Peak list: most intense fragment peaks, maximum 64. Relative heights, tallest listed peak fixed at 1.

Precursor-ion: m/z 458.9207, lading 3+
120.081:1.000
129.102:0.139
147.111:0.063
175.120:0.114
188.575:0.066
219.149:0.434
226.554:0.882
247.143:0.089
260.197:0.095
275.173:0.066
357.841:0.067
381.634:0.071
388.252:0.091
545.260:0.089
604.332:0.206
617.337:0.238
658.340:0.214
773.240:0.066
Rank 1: KASEELLSELQK
P(correct): 99%
Next best: none in contention
Modified residues: none
Calculated monoisotopic mass: 1373.7402 Da
Precursor mass error: +0.0 ppm
Matched intensity: 22%
Cleavages seen: 6 of 11
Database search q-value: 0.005
Neutral mass: 1373.740 Da
Residues whose order the peaks leave open: K1-E5, S8-E9
Explained peaks:
120.081:1.000 = unknown
129.102:0.139 = y1-H2O
147.111:0.063 = y1
175.120:0.114 = unknown
188.575:0.066 = unknown
219.149:0.434 = unknown
226.554:0.882 = unknown
247.143:0.089 = unknown
260.197:0.095 = unknown
275.173:0.066 = y2
357.841:0.067 = unknown
381.634:0.071 = unknown
388.252:0.091 = y3
545.260:0.089 = b5
604.332:0.206 = y5
617.337:0.238 = unknown
658.340:0.214 = b6
773.240:0.066 = unknown

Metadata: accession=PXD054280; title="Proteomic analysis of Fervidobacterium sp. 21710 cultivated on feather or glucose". Sample details: organism: Fervidobacterium sp; strain: DSM 21710; genome: CP126500. For digestion, trypsin was used. MS/MS acquired on Orbitrap Exploris 480.